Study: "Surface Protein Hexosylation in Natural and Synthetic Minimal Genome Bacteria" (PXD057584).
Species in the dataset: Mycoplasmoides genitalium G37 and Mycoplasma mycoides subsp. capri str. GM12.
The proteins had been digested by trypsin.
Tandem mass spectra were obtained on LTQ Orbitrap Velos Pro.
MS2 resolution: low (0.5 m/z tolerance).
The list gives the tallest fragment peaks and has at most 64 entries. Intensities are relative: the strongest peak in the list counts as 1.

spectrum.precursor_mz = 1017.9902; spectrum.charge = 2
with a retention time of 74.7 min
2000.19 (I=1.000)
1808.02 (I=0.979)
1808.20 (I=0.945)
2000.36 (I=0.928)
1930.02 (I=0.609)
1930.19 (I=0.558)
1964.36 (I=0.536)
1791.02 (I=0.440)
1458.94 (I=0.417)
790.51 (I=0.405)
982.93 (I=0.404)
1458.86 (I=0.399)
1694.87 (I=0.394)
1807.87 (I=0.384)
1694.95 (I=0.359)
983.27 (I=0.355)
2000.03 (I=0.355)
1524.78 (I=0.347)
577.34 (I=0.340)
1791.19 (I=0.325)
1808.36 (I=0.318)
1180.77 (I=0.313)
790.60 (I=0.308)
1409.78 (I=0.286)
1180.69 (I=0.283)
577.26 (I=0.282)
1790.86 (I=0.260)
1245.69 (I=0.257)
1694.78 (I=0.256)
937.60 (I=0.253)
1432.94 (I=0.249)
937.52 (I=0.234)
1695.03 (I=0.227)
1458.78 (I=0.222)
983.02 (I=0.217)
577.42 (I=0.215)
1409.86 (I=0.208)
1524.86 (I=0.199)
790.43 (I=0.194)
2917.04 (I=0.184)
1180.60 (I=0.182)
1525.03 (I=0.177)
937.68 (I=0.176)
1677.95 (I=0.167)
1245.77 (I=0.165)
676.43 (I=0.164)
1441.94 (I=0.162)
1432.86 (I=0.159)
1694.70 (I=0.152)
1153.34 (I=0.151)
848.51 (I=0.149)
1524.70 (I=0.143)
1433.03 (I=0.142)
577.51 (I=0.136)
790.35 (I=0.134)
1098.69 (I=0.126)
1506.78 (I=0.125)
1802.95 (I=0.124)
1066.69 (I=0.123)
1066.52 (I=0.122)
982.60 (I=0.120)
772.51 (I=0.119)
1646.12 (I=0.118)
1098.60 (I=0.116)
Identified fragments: y16 = 1808.02, b13 = 1458.94, y7 = 790.51, y15 = 1694.87, y13 = 1524.78, y5 = 577.34, y10 = 1180.77, y12 = 1409.78, b11 = 1245.69, y8 = 937.60, y15-NH3 = 1677.95, y6 = 676.43, b13-NH3 = 1441.94, b10 = 1098.69, y13-H2O = 1506.78, y9 = 1066.69, y7-H2O = 772.51
What it could be:
- NIIGLDTQNEFNVDNNSK, probability 0.90
Modified residues: none
Chemical formula: C85H135N25O33
Precursor error: +0.2 ppm
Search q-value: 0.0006
From protein: Phenylalanine--tRNA ligase beta subunit (pheT, Q6MT18)
Measured neutral mass: 2033.966 Da
Order not shown by the fragments: N1-I2, G4-L5, T7-Q8, D14-K18